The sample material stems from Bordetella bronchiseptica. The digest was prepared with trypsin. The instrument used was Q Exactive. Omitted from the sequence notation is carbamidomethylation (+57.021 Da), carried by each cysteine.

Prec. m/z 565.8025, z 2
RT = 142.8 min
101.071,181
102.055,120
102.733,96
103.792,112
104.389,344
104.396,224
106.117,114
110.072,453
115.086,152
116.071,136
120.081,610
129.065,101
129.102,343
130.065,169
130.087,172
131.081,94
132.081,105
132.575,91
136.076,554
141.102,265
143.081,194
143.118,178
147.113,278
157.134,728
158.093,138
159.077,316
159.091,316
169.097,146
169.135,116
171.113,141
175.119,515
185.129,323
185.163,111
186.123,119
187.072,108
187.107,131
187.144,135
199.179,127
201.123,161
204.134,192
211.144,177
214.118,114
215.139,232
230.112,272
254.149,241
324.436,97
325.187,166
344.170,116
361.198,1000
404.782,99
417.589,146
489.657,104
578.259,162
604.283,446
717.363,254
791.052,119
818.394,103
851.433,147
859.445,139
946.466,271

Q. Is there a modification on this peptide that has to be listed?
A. No, none.

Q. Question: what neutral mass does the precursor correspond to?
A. Take the m/z, subtract 1.00728, multiply what remains by 2, and you get 1129.590 Da.

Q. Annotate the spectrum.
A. 175.119 y1 +R | 361.198 y2 +W | 604.283 y5 +GAD | 717.363 y6 +L | 859.445 y8 +AA | 946.466 y9 +S | 185.129 b2 +AL | 158.093 y1-NH3 | 344.170 y2-NH3 | 254.149 b3-H2O | 325.187 b4-H2O | 157.134 a2 | 230.112 internal SAA | 159.091 immonium W

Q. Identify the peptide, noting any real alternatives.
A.
1) ALSAALGADWR | confident

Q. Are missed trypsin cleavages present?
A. Count: 0.

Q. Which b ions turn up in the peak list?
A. b2.

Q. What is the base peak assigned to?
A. The signal at m/z 361.198 corresponds to y2, namely the last 2 residues (WR), charge 1+.